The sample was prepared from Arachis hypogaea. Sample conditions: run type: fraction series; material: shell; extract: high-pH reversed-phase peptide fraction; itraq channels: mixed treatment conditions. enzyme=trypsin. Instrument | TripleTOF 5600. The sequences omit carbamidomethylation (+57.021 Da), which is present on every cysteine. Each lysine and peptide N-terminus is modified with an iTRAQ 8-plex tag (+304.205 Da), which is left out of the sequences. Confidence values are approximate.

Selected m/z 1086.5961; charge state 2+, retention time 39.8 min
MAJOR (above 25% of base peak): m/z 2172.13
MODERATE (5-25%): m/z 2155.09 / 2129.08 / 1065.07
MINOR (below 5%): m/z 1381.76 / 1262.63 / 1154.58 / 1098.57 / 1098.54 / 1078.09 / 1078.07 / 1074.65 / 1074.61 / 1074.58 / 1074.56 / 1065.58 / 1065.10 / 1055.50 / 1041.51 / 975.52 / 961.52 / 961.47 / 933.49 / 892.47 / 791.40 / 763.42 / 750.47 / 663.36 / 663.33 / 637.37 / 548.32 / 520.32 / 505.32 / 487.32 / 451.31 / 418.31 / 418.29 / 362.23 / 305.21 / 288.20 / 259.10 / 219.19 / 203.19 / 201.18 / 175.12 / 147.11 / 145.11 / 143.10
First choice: GWDQGLLGMCLGEK
Conf.: 90%
Chemical formula: C81[13C]14H154N24[15N]2O27S2; Share of listed intensity explained: 12%; Source protein: peptidylprolyl isomerase (Ahy_A04g019837, A0A445DGQ0); Precursor neutral mass: 2171.178 Da; Residues the ladder does not order: G1-W2, G5-L6, G8-M9, G12-E13
Fragment matches: {"451.31": "y1", "637.37": "y3", "750.47": "y4", "1098.57": "y7", "1381.76": "y10", "548.32": "b2", "663.33": "b3", "791.40": "b4", "961.52": "b6", "1074.58": "b7", "1262.63": "b9", "892.47": "y5-H2O", "520.32": "a2", "1078.07": "precursor-NH3++"}